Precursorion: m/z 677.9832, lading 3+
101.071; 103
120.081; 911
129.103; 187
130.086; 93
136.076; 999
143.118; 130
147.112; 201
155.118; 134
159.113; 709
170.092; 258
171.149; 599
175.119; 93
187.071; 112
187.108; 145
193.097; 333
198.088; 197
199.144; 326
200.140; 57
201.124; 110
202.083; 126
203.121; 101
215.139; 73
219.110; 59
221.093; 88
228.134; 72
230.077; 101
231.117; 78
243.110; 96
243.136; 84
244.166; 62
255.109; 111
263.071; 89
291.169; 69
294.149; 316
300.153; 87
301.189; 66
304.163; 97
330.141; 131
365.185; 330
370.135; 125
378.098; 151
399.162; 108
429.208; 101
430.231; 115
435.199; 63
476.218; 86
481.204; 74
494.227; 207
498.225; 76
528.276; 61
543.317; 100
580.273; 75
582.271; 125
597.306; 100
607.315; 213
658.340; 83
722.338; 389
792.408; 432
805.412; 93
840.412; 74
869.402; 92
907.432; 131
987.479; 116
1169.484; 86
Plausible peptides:
* VVSNQSVGYDNFDIEAM[Oxidation]K | 99%
Mass error: +1.1 ppm
Bond coverage: 9 of 17
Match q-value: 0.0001
Protein match: Probable 2-ketogluconate reductase (yvcT, O32264)
Protein's organism: Bacillus subtilis
Measured neutral mass: 2030.928 Da
Residues whose order the peaks leave open: S3-Q5, S6-N11
Fragment annotation:
m/z 101.071: immonium Q
m/z 120.081: immonium F
m/z 129.103: y1-H2O
m/z 130.086: y1-NH3
m/z 136.076: immonium Y
m/z 147.112: y1
m/z 159.113: internal-VS-CO
m/z 171.149: a2
m/z 187.108: internal-VS
m/z 193.097: internal-GY-CO
m/z 199.144: b2
m/z 202.083: internal-SN
m/z 215.139: internal-IE-CO
m/z 221.093: internal-GY
m/z 230.077: internal-DN
m/z 243.110: internal-NQ
m/z 243.136: internal-IE
m/z 294.149: y2
m/z 301.189: y3-CH4SO
m/z 304.163: y5²⁺
m/z 330.141: internal-SNQ
m/z 365.185: y3
m/z 429.208: internal-VSNQ
m/z 430.231: y4-CH4SO
m/z 476.218: y4-H2O
m/z 494.227: y4
m/z 528.276: b5
m/z 543.317: y5-CH4SO
m/z 597.306: b6-H2O
m/z 607.315: y5
m/z 658.340: y6-CH4SO
m/z 722.338: y6
m/z 805.412: y7-CH4SO
m/z 869.402: y7

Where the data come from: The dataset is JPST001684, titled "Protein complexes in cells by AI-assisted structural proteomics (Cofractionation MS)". Source organism: Bacillus subtilis subsp. subtilis str. 168. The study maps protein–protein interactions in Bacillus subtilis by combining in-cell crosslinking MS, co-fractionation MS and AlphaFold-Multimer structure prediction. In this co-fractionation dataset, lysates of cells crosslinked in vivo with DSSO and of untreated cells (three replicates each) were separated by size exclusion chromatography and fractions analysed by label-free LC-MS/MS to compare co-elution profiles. Sample conditions: strain: 168. Digestion of the proteins employed trypsin. The instrument was Q Exactive.